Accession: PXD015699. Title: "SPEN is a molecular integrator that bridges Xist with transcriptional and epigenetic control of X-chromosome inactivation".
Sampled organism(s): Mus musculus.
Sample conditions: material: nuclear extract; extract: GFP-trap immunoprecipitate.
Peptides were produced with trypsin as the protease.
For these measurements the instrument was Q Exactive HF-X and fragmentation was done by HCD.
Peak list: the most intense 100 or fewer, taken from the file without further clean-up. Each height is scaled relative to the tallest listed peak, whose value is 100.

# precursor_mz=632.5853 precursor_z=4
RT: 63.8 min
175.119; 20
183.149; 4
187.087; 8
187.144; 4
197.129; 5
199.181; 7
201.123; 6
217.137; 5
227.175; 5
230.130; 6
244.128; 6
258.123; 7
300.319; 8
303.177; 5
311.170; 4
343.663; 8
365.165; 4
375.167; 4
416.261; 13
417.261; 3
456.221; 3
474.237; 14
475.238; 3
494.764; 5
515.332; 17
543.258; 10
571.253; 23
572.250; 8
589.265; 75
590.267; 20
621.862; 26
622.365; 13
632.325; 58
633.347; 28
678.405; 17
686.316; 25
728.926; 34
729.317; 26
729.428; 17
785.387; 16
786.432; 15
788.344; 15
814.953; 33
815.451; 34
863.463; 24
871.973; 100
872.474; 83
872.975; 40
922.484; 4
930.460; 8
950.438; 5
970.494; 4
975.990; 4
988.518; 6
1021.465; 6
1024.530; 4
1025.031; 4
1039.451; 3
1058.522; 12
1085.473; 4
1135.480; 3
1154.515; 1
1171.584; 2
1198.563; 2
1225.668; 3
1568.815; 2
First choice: KDMVDPVNGDTLTERDIIVLQR
Posterior probability: 0.99
Modified residues: none; Chemical formula: C107H183N31O37S; Monoisotopic mass: 2526.3112 Da; Error: +0.4 ppm; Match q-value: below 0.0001; From protein: Nitric oxide synthase-interacting protein (Nosip, Q9D6T0); Position in protein: 257-278; Observed mass: 2526.312 Da
Labelled peaks:
871.973  y15++
872.474  y15++ 13C
589.265  b5
872.975  y15++ 13C2
815.451  y14++ 13C
728.926  y12++
814.953  y14++
621.862  y10++
686.316  b6
863.463  y15-NH3++
571.253  b5-H2O
590.267  b5 13C
175.119  y1
678.405  y11++
515.332  y4
729.428  y12++ 13C
785.387  b7
786.432  y13++
474.237  b4
622.365  y10++ 13C
416.261  y3
572.250  b5-H2O 13C
343.663  b6++
199.181  internal II-CO
244.128  b2
303.177  y2
227.175  internal II
197.129  internal PV
311.170  internal PVN
375.167  b3
475.238  b4 13C
417.261  y3 13C
1154.515  b11-H2O